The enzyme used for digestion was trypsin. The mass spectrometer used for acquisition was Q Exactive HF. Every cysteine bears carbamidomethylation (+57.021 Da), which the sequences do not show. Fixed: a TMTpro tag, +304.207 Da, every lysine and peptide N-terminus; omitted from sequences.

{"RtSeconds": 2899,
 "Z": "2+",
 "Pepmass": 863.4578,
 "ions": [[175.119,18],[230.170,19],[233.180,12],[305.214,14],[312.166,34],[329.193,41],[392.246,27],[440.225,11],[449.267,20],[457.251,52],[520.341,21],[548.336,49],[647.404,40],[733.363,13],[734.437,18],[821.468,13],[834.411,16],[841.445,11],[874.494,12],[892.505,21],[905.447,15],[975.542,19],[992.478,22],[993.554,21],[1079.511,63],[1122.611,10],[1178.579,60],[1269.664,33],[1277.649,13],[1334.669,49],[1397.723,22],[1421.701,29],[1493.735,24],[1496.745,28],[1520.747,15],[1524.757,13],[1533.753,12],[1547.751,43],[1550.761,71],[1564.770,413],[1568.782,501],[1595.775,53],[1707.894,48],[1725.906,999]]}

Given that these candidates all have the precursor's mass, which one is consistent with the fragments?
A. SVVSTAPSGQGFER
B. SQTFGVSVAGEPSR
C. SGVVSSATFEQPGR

Candidate C. In terms of matched b and y ions, the counts are 3 for A, 3 for B and 21 for C.

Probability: 99%
Marked peaks:
175.119,y1
329.193,y3
457.251,y4
733.363,y6
834.411,y7
905.447,y8
992.478,y9
1079.511,y10
1178.579,y11
1277.649,y12
1334.669,y13
392.246,b1
449.267,b2
548.336,b3
647.404,b4
734.437,b5
821.468,b6
892.505,b7
993.554,b8
1269.664,b10
1397.723,b11
312.166,y3-NH3
440.225,y4-NH3
874.494,b7-H2O
975.542,b8-H2O
1122.611,b9-H2O
520.341,a3
1725.906,parent
305.214,intact tag